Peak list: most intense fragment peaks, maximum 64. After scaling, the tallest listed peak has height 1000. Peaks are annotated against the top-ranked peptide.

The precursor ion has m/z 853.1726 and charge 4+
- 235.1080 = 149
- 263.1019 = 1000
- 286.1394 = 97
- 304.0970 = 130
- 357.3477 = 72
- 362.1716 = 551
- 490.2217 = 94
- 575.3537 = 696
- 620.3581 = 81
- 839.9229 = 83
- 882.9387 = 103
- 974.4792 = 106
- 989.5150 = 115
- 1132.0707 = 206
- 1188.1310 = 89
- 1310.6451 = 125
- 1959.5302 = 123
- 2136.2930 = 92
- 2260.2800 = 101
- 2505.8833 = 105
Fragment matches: 235.1080 a2, 263.1019 b2, 286.1394 internal DVA, 304.0970 internal GMD, 362.1716 b3, 490.2217 b5, 575.3537 y5, 882.9387 y16++, 1188.1310 y22++
Rank 1: FDVAGIGMDEIDAVVLSHAHMDHAGFVPALFK [0.60]
Precursor neutral mass: 3408.661 Da

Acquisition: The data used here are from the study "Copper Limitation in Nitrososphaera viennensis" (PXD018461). Species: Nitrososphaera viennensis EN76. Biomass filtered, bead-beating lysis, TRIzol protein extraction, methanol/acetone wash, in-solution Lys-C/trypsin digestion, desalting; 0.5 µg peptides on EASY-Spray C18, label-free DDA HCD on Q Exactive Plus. The sample: strain: EN76; material: cells; treatment: copper limitation (TETA chelator); time: 13 days; extract: TRIzol protein extract. Enzyme used for proteolysis: trypsin. Spectrometer: Q Exactive Plus. Note that fragments of known charge are reported as if singly charged.